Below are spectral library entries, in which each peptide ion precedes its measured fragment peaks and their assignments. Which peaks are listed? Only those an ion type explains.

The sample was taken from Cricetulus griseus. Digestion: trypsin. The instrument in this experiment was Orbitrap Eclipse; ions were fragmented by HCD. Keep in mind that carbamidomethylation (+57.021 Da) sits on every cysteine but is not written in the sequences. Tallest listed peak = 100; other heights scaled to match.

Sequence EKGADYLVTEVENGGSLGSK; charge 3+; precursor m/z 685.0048
173.129;6 (internal VT-CO)
183.112;18 (internal VT-H2O)
201.123;18 (internal VT)
203.103;13 (internal TE-CO)
213.087;10 (internal TE-H2O)
229.118;16 (internal EV)
231.097;37 (internal TE)
234.144;8 (y2)
240.134;12 (b2-H2O)
291.165;31 (y3)
312.156;6 (internal VTE-H2O)
330.166;10 (internal VTE)
404.252;14 (y4)
438.728;7 (b8^2)
480.244;25 (b9-H2O^2)
483.220;9 (b5-H2O)
489.252;7 (b9^2)
491.279;11 (y5)
501.230;6 (b5)
544.766;12 (b10-H2O^2)
548.301;16 (y6)
553.773;7 (b10^2)
605.330;72 (y7)
646.283;15 (b6-H2O)
664.292;20 (b6)
702.349;10 (y8-NH3)
719.365;90 (y8)
759.365;28 (b7-H2O)
777.373;55 (b7)
830.403;23 (y9-H2O)
831.393;23 (y9-NH3)
848.409;100 (y9)
858.431;19 (b8-H2O)
859.413;10 (b8-NH3)
876.447;39 (b8)
930.454;9 (y10-NH3)
947.474;56 (y10)
959.478;17 (b9-H2O)
977.486;14 (b9)
1059.491;6 (y11-NH3)
1076.517;23 (y11)
1088.532;11 (b10-H2O)
1106.534;38 (b10)
1160.558;6 (y12-NH3)
1177.569;44 (y12)
1205.618;6 (b11)
Conf.: almost certain, 99%

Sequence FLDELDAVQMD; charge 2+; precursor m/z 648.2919
233.165;45 (a2)
261.158;17 (b2)
265.085;100 (y2)
286.141;13 (internal DAV)
299.171;13 (internal AVQ)
300.156;15 (internal LDA)
358.160;24 (internal LDE)
375.132;57 (y3-H2O)
376.187;21 (b3)
393.148;13 (y3)
473.184;11 (internal DELD)
505.230;21 (b4)
715.324;16 (b6-H2O)
733.338;27 (b6)
804.375;72 (b7)
903.451;23 (b8)
Conf.: almost certain, 99%